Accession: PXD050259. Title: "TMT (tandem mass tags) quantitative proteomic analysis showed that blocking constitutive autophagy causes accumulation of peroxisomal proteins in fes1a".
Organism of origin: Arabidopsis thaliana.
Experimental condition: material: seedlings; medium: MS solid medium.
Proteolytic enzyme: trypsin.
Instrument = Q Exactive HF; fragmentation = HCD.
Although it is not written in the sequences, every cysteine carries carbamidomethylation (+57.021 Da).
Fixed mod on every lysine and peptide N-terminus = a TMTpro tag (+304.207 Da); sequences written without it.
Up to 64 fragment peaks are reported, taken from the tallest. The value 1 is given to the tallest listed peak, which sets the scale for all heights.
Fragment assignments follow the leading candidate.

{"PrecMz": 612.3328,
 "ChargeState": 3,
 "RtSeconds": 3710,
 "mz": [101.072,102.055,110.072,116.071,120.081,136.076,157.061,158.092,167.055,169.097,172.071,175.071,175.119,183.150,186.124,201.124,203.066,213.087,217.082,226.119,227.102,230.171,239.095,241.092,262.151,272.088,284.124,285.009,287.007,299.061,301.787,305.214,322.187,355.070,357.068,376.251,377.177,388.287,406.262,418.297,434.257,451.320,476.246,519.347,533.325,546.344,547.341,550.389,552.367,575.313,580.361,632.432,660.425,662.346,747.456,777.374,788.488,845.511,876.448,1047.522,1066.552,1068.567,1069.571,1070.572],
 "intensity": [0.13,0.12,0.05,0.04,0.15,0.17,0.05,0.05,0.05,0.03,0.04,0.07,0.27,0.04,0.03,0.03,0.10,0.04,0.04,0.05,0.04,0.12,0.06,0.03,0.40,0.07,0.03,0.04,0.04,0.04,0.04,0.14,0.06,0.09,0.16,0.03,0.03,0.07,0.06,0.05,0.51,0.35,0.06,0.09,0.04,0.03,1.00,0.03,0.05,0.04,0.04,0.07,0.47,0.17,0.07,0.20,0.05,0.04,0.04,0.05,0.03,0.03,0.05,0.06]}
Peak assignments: y1 175.119 | y2 262.151 | y3 377.177 | y4 476.246 | y5 575.313 | y6 662.346 | y7 777.374 | y8 876.448 | b1 434.257 | b2 547.341 | b3 660.425 | b4 788.488 | b5 845.511 | y1-NH3 158.092 | a1 406.262 | a2 519.347 | a3 632.432 | internal GN 172.071 | internal DS-CO 175.071 | internal DS 203.066 | Imm-Q 101.072 | Imm-E 102.055 | whole tag 305.214
Assignment: EIIQGNVDSVVDSR
Conf.: 0.99
Modified residues: only the fixed ones
Molecular formula: C71[13C]7H132N20[15N]2O28
Calculated monoisotopic mass: 1833.9757 Da
Share of listed intensity explained: 61%
Cleavages seen: 13 of 13
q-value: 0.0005
Observed mass: 1833.977 Da
Order not shown by the fragments: none